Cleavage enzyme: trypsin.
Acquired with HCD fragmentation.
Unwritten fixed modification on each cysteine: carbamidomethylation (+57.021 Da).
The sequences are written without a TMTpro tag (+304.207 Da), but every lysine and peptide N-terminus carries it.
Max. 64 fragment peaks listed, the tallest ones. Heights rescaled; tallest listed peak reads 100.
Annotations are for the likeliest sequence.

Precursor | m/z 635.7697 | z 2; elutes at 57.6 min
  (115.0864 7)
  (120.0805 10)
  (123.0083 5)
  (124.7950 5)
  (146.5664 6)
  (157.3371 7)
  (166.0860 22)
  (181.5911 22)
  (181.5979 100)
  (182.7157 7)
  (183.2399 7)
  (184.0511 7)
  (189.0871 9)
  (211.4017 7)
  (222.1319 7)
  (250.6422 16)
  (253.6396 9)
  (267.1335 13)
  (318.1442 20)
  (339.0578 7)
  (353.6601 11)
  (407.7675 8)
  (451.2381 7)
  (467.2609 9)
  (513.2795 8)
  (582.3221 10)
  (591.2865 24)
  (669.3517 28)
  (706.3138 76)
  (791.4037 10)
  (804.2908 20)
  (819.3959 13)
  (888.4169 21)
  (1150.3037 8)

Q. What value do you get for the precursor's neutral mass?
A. 1269.525 Da, the result of (m/z minus 1.00728) times 2.

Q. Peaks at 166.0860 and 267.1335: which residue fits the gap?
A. The residue mass of threonine (T) is 101.0477, which matches the gap of 101.0475.

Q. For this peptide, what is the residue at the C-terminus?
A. Phenylalanine, written F.

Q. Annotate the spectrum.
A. 166.0860 is y_1 | 267.1335 is y_2 | 804.2908 is b_4 | 591.2865 is b_3-H3PO4 | 706.3138 is b_4-H3PO4 | 819.3959 is b_5-H3PO4 | 120.0805 is Imm-F

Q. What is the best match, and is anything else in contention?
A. S[Phospho]CGDLSTF
Conf.: 99%